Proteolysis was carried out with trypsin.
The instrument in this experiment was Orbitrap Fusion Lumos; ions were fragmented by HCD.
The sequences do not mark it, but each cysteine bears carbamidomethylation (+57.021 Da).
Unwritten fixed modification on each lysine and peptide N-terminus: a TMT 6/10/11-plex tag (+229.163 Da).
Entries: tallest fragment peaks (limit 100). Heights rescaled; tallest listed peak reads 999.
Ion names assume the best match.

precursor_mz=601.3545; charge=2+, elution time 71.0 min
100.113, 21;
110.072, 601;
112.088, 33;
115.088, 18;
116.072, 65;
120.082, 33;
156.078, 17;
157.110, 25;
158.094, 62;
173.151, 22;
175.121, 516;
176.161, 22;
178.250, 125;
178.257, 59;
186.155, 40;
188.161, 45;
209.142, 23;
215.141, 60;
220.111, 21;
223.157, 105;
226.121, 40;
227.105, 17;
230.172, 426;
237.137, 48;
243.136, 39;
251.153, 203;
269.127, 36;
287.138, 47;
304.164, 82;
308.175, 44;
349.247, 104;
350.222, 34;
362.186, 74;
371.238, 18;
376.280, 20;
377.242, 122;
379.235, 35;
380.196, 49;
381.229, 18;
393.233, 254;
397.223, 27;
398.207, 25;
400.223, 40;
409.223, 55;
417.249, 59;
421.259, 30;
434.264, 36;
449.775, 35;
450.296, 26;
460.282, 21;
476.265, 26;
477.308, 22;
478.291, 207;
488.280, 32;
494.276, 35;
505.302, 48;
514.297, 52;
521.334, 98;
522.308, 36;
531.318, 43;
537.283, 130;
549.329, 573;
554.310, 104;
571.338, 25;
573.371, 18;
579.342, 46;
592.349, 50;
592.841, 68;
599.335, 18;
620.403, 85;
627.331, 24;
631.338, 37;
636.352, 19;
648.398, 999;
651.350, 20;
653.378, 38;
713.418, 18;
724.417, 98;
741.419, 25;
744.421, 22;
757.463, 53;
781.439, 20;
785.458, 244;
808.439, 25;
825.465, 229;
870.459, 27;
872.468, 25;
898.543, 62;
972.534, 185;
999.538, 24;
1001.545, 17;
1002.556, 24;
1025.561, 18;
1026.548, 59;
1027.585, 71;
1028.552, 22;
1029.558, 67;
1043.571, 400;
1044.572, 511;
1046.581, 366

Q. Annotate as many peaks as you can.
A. y1 at 175.12, y2 at 304.16, y3 at 417.25, y4 at 554.31, y5 at 653.38, y6 at 724.42, y7 at 825.47, b1 at 377.24, b2 at 478.29, b3 at 549.33, b4 at 648.40, b5 at 785.46, b5^2 at 393.23, b6 at 898.54, b6^2 at 449.78, b7 at 1027.59, b7^2 at 514.30, y1-18 at 157.11, y1-17 at 158.09, y2-17 at 287.14, y3-17 at 400.22, y4-17 at 537.28, y5-17 at 636.35, y7-17 at 808.44, b2-18 at 460.28, b3-18 at 531.32, a1 at 349.25, a2 at 450.30, a3 at 521.33, a4 at 620.40, a5 at 757.46, precursor-18^2 at 592.35, precursor-17^2 at 592.84, internal VH-28 at 209.14, internal LE-28 at 215.14, internal HL-28 at 223.16, internal VH at 237.14, internal LE at 243.14, internal HL at 251.15, internal AVH at 308.18, internal VHL at 350.22, internal HLE-18 at 362.19, internal HLE at 380.20, internal TAVH at 409.22, internal AVHL at 421.26, imm. H at 110.07, imm. R-17 at 112.09, imm. F at 120.08, intact tag at 230.17

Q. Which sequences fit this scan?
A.
#1 FTAVHLER, 99%